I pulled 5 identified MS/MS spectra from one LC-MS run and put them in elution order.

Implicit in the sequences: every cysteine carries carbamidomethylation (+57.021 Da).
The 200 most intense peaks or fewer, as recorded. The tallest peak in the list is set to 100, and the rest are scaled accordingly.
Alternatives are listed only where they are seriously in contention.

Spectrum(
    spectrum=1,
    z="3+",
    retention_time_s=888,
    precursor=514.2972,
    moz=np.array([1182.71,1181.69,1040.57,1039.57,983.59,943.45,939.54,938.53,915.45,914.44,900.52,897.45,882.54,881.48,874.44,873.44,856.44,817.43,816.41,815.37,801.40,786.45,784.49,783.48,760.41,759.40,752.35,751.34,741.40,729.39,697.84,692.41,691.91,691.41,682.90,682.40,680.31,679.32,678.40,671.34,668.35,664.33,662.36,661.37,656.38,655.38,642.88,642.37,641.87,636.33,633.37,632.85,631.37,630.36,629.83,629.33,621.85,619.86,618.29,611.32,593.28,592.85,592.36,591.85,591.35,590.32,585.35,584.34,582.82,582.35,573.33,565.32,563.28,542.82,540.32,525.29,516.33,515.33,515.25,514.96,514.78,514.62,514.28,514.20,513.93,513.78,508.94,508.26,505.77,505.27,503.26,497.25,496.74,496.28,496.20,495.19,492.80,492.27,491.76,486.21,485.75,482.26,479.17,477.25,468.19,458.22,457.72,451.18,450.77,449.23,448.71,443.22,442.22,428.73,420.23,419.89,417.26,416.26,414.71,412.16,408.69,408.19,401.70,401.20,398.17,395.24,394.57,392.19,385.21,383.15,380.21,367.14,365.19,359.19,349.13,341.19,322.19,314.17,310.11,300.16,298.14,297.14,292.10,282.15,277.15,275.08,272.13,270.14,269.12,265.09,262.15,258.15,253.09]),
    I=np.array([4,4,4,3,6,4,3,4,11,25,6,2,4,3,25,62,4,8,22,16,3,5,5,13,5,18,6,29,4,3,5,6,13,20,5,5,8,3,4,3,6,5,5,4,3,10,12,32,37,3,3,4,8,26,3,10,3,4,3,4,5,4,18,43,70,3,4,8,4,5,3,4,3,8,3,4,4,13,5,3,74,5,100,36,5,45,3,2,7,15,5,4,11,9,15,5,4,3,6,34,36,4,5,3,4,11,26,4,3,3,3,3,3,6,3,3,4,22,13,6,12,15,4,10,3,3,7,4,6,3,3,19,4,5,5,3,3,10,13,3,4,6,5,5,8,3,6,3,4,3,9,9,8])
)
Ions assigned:
  584.34 y_6
  655.38 y_7 +A
  783.48 y_8 +K
  882.54 y_9 +V
  983.59 y_10 +T
  542.82 y_11++ +T
  1181.69 y_12 +P
  591.35 y_12++
  641.87 y_13++ +T
  691.41 y_14++ +V
  258.15 b_3 +SAV
  359.19 b_4 +T
  582.35 y_12-H2O++
  633.37 y_13-NH3++
  682.40 y_14-H2O++
  341.19 b_4-H2O
  938.53 b_10-H2O
  270.14 int APT
  282.15 int TPT-H2O
  300.16 int TPT
  585.35 y_6 13C
  591.85 y_12++ 13C
  592.36 y_12++ 13C2
  592.85 y_12++ 13C3
  642.37 y_13++ 13C
  642.88 y_13++ 13C2
  682.90 y_14-H2O++ 13C
  691.91 y_14++ 13C
  692.41 y_14++ 13C2
  784.49 y_8 13C
  939.54 b_10-H2O 13C
Call: SAVTPTTVKAPTAAPK picked at isotope +1
Reliability: very strong, 99%
Alternatives: nothing close
Explained intensity: 24%

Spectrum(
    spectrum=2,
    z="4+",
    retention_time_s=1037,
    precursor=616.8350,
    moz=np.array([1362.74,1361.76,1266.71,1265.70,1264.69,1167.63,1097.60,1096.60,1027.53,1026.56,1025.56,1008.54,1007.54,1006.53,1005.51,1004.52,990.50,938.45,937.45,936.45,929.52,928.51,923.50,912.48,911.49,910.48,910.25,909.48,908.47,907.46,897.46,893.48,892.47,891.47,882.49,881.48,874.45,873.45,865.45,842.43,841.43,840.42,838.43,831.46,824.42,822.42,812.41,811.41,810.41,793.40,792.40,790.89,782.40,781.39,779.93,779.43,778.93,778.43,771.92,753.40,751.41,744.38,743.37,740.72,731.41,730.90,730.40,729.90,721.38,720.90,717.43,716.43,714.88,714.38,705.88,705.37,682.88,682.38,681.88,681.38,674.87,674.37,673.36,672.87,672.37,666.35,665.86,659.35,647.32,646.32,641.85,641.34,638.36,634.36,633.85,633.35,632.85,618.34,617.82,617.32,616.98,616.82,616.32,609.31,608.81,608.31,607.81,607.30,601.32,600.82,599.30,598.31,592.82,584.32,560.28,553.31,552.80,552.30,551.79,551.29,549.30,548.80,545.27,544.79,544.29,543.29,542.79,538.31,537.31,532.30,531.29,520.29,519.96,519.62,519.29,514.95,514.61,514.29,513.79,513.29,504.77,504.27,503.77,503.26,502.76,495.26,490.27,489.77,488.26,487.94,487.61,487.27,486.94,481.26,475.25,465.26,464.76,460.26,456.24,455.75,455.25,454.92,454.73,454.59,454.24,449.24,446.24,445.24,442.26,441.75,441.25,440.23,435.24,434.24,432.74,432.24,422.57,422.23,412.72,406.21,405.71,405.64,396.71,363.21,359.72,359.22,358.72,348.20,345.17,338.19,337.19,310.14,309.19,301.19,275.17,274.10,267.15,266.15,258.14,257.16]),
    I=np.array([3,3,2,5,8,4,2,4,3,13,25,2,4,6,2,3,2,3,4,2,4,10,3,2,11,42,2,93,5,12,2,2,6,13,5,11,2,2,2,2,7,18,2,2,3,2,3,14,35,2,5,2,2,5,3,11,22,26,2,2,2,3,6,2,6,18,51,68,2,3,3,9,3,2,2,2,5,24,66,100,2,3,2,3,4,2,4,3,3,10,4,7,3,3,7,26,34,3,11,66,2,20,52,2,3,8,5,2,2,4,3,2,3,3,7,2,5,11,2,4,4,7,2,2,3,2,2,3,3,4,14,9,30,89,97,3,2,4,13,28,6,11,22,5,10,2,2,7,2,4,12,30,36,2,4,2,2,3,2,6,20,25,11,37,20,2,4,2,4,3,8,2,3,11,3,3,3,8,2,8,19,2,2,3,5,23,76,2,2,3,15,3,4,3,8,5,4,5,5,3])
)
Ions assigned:
  275.17 y_2 +QK
  475.25 y_4 +AE
  716.43 y_6 +VK(+14.02)
  358.72 y_6++
  831.46 y_7 +D
  928.51 y_8 +P
  464.76 y_8++
  1025.56 y_9 +P
  513.29 y_9++
  1096.60 y_10 +A
  548.80 y_10++
  1167.63 y_11 +A
  584.32 y_11++
  1264.69 y_12 +P
  632.85 y_12++
  422.23 y_12+++
  681.38 y_13++ +P
  454.59 y_13+++
  729.90 y_14++ +P
  486.94 y_14+++
  778.43 y_15++ +P
  519.29 y_15+++
  537.31 b_5
  638.36 b_6 +T
  348.20 b_7++ +G
  810.41 b_8 +D
  405.71 b_8++
  909.48 b_9 +V
  455.25 b_9++
  1006.53 b_10 +P
  503.77 b_10++
  552.30 b_11++ +P
  600.82 b_12++ +P
  257.16 y_2-H2O
  258.14 y_2-NH3
  672.37 y_13-H2O++
  720.90 y_14-H2O++
  792.40 b_8-H2O
  396.71 b_8-H2O++
  891.47 b_9-H2O
  446.24 b_9-H2O++
  543.29 b_11-H2O++
  881.48 a_9
  274.10 int TGD
  310.14 int PPD
  337.19 int PPAA
  434.24 int PPPAA
  442.26 int VK(+14.02)AE
  460.26 int PPPPA
  531.29 int PPPPAA
  338.19 int PPAA 13C
  359.22 y_6++ 13C
  359.72 y_6++ 13C2
  422.57 y_12+++ 13C
  435.24 int PPPAA 13C
  454.92 y_13+++ 13C
  455.75 b_9++ 13C
  487.27 y_14+++ 13C
  487.61 y_14+++ 13C2
  487.94 y_14+++ 13C3
  504.27 b_10++ 13C
  504.77 b_10++ 13C2
  513.79 y_9++ 13C
  514.29 y_9++ 13C2
  519.62 y_15+++ 13C
  519.96 y_15+++ 13C2
  520.29 y_15+++ 13C3
  532.30 int PPPPAA 13C
  552.80 b_11++ 13C
  601.32 b_12++ 13C
  633.35 y_12++ 13C
  633.85 y_12++ 13C2
  634.36 y_12++ 13C3
  672.87 y_13-H2O++ 13C
  681.88 y_13++ 13C
  682.38 y_13++ 13C2
  682.88 y_13++ 13C3
  730.40 y_14++ 13C
  730.90 y_14++ 13C2
  731.41 y_14++ 13C3
  778.93 y_15++ 13C
  779.43 y_15++ 13C2
  779.93 y_15++ 13C3
  793.40 b_8-H2O 13C
  811.41 b_8 13C
  812.41 b_8 13C2
  882.49 a_9 13C
  892.47 b_9-H2O 13C
  893.48 b_9-H2O 13C2
  910.48 b_9 13C
  911.49 b_9 13C2
  929.52 y_8 13C
  1026.56 y_9 13C
  1097.60 y_10 13C
  1265.70 y_12 13C
  1266.71 y_12 13C2
Call: KHASLTGDVPPPPAAPPDVK(+14.02)AEQK
Reliability: strong, 85%
Alternatives: nothing close
Explained intensity: 75%

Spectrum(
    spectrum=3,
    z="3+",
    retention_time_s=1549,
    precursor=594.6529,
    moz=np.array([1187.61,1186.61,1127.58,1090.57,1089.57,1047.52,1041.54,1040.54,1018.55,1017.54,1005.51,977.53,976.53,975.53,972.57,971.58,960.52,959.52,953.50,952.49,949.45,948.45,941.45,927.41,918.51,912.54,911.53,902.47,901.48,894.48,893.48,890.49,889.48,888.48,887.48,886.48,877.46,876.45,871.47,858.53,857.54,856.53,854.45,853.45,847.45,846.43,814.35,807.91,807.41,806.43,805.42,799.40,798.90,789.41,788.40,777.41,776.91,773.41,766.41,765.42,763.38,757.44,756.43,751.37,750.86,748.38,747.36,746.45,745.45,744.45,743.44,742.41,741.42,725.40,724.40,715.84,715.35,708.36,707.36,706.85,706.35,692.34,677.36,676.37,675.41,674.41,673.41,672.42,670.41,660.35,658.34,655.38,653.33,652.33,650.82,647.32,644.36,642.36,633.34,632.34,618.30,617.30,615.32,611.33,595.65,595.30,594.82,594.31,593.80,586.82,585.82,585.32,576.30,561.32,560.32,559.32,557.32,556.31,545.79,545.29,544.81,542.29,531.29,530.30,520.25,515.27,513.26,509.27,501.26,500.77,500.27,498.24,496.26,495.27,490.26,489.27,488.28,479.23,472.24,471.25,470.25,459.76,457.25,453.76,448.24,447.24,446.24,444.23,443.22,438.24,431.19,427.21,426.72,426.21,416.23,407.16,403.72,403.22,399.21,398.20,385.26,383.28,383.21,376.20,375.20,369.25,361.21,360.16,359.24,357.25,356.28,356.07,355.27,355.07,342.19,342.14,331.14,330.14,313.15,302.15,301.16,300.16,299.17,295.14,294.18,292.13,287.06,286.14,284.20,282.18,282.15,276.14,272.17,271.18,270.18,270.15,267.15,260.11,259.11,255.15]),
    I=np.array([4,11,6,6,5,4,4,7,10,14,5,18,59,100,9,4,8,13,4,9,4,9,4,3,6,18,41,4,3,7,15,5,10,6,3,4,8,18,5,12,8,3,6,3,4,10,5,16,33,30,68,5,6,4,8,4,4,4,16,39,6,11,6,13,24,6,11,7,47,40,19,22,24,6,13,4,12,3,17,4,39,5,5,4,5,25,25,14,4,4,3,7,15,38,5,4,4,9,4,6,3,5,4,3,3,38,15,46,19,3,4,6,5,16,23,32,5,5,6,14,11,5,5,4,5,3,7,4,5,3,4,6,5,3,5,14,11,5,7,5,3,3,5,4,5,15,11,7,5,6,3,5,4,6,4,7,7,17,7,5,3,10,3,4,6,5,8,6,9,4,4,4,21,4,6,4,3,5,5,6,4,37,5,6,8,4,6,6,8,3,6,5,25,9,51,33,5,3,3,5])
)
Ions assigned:
  361.21 y_3 +DVK
  489.27 y_4 +Q
  652.33 y_5 +Y
  765.42 y_6 +L
  383.21 y_6++
  893.48 y_7 +Q
  447.24 y_7++
  1040.54 y_8 +F
  1127.58 y_9 +S
  776.91 y_14++
  542.29 b_6
  655.38 b_7 +L
  742.41 b_8 +S
  889.48 b_9 +F
  1017.54 b_10 +Q
  509.27 b_10++
  471.25 y_4-H2O
  472.24 y_4-NH3
  748.38 y_6-NH3
  876.45 y_7-NH3
  438.24 b_5-NH3
  724.40 b_8-H2O
  871.47 b_9-H2O
  500.27 b_10-H2O++
  500.77 b_10-H2O++ 13C
  653.33 y_5 13C
  725.40 b_8-H2O 13C
  766.41 y_6 13C
  777.41 y_14++ 13C
  877.46 y_7-NH3 13C
  890.49 b_9 13C
  894.48 y_7 13C
  1041.54 y_8 13C
Call: TKPGASLSFQLYQDVK
Reliability: very strong, 99%
Alternatives: nothing close
Explained intensity: 16%

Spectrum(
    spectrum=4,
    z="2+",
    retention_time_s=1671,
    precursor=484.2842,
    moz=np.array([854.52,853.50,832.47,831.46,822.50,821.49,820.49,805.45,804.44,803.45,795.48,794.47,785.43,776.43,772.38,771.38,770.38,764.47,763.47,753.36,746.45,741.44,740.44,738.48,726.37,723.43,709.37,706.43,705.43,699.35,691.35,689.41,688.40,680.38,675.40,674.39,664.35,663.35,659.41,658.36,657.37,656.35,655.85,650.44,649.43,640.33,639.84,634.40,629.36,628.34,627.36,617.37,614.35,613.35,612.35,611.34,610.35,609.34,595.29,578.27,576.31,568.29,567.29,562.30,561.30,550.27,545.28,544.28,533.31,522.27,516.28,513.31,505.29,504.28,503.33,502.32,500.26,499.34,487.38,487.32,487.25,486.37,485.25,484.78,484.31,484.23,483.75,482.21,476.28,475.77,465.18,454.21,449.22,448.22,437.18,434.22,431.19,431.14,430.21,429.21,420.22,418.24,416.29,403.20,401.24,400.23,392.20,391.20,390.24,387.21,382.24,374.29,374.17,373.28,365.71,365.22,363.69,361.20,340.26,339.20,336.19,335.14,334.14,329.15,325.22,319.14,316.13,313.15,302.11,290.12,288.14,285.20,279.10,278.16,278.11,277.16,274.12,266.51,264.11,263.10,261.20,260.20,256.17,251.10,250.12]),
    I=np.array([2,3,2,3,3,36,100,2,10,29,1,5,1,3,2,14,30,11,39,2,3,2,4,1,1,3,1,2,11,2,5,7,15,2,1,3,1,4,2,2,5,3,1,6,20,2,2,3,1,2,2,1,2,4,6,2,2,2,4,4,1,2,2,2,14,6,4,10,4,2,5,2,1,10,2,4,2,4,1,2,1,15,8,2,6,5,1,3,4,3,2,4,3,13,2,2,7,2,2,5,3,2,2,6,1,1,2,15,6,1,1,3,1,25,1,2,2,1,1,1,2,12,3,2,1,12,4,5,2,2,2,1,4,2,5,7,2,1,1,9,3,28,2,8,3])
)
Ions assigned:
  260.20 y_2 +IK
  373.28 y_3 +L
  486.37 y_4 +L
  649.43 y_5 +Y
  763.47 y_6 +N
  382.24 y_6++
  820.49 y_7 +G
  319.14 b_3 +FGN
  482.21 b_4 +Y
  595.29 b_5 +L
  746.45 y_6-NH3
  302.11 b_3-NH3
  465.18 b_4-NH3
  578.27 b_5-NH3
  691.35 b_6-NH3
  803.45 b_7-H2O
  454.21 a_4
  567.29 a_5
  475.77 p-NH3++
  250.12 int NY-CO
  277.16 int YL
  278.11 int NY
  335.14 int GNY
  340.26 int LLI
  390.24 int YLL
  391.20 int NYL
  448.22 int GNYL
  503.33 int YLLI
  504.28 int NYLL
  261.20 y_2 13C
  278.16 int YL 13C
  374.29 y_3 13C
  392.20 int NYL 13C
  449.22 int GNYL 13C
  476.28 p-NH3++ 13C
  505.29 int NYLL 13C
  650.44 y_5 13C
  764.47 y_6 13C
  821.49 y_7 13C
  822.50 y_7 13C2
Call: FGNYLLIK
Reliability: very strong, 99%
Alternatives: nothing close
Explained intensity: 55%

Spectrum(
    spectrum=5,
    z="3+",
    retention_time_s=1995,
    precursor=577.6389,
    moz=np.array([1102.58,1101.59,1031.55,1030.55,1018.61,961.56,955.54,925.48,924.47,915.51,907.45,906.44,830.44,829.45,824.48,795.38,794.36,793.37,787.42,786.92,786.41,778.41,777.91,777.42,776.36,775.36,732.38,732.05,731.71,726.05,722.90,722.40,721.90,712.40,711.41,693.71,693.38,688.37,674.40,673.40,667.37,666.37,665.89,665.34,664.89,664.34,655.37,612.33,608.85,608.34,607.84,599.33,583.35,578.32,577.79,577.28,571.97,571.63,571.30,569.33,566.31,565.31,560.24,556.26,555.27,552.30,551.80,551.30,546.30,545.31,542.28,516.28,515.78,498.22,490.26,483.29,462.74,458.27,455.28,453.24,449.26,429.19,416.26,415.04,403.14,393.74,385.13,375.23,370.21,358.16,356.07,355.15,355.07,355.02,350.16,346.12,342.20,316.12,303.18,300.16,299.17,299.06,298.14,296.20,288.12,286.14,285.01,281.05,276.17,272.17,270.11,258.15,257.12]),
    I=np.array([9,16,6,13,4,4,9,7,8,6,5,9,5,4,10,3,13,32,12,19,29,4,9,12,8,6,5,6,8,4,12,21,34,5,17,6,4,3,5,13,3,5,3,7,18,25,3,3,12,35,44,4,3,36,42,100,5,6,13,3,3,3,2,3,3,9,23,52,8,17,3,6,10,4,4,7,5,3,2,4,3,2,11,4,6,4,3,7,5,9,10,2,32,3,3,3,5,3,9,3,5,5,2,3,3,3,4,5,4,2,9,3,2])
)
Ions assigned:
  303.18 y_3 +GAR
  416.26 y_4 +L
  545.31 y_5 +E
  673.40 y_6 +K
  393.74 y_7++ +L
  915.51 y_8 +E
  458.27 y_8++
  1030.55 y_9 +D
  515.78 y_9++
  1101.59 y_10 +A
  551.30 y_10++
  607.84 y_11++ +L
  721.90 y_13++ +DL
  786.41 y_14++ +E
  288.12 b_3 +GTE
  403.14 b_4 +D
  449.26 y_8-H2O++
  599.33 y_11-NH3++
  655.37 y_12-H2O++
  777.42 y_14-H2O++
  777.91 y_14-NH3++
  270.11 b_3-H2O
  385.13 b_4-H2O
  498.22 b_5-H2O
  571.30 p-H2O+++
  258.15 int KE
  300.16 int LAD
  316.12 int ADE
  342.20 int DLL
  346.12 int TED
  358.16 int EDL
  516.28 y_9++ 13C
  551.80 y_10++ 13C
  552.30 y_10++ 13C2
  571.63 p-H2O+++ 13C
  571.97 p-H2O+++ 13C2
  608.34 y_11++ 13C
  608.85 y_11++ 13C2
  674.40 y_6 13C
  722.40 y_13++ 13C
  722.90 y_13++ 13C2
  778.41 y_14-NH3++ 13C
  786.92 y_14++ 13C
  787.42 y_14++ 13C2
  1031.55 y_9 13C
Call: GTEDLLADELKELGAR picked at isotope +1
Reliability: very strong, 99%
Alternatives: nothing close
Explained intensity: 47%

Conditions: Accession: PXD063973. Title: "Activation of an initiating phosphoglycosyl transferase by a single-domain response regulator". Organism of origin: Myxococcus xanthus DK 1622. Conditions of this sample: strain: DK1622 background; material: cells. The digest was prepared with trypsin. Acquisition details: instrument Orbitrap Exploris 480, fragmentation HCD.